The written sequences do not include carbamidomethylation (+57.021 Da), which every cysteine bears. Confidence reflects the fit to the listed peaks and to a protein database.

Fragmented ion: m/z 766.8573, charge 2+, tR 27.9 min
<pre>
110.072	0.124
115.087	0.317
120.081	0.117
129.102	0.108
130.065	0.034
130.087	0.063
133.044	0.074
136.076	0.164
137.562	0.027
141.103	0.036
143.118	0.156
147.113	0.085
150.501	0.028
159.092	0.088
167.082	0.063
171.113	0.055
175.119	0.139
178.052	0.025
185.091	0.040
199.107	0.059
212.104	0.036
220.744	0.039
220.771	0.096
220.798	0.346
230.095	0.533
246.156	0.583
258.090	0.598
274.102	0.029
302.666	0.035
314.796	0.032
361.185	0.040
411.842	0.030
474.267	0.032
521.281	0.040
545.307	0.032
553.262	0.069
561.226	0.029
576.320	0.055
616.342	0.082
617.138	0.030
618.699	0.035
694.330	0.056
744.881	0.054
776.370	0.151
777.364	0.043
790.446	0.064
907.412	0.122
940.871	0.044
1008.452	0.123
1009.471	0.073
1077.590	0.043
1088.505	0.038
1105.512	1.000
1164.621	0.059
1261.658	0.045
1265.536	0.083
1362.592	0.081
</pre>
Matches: {"GIPCPTMCAALDAR": 0.99}
Mods: only the fixed ones
Theoretical neutral mass: 1531.6945 Da
Error: +3.6 ppm
Bonds covered: 12 of 13
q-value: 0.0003
Protein match: 6-phosphogluconate dehydrogenase, decarboxylating (PF3D7_1454700, Q8IKT2)
Position in protein: 274-287
Organism: Plasmodium falciparum
Order not shown by the fragments: G1-I2
Assigned peaks:
y(10)	1105.512
internal PC	258.090
y(2)	246.156
internal PC-CO	230.095
a(2)	143.118
y(7)	776.370
y(1)	175.119
y(9)	1008.452
y(8)	907.412
y(11)	1265.536
y(6)	616.342
y(12)	1362.592
imm. C(cam)	133.044
y(10)^2+	553.262
internal PT	199.107
b(2)	171.113
y(3)	361.185
y(4)	474.267
y(5)	545.307

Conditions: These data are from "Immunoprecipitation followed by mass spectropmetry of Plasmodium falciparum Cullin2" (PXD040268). The sample was sourced from Plasmodium falciparum 3D7. Recorded for this sample: material: asexual blood-stage parasites (saponin-isolated); genotype: PfCullin-2-cDDHA knock-in (HA-tagged); treatment: bait PfCullin-2-HA; extract: anti-HA immunoprecipitate. Peptides were produced with trypsin as the protease. Spectra from Q Exactive HF, fragmentation method HCD.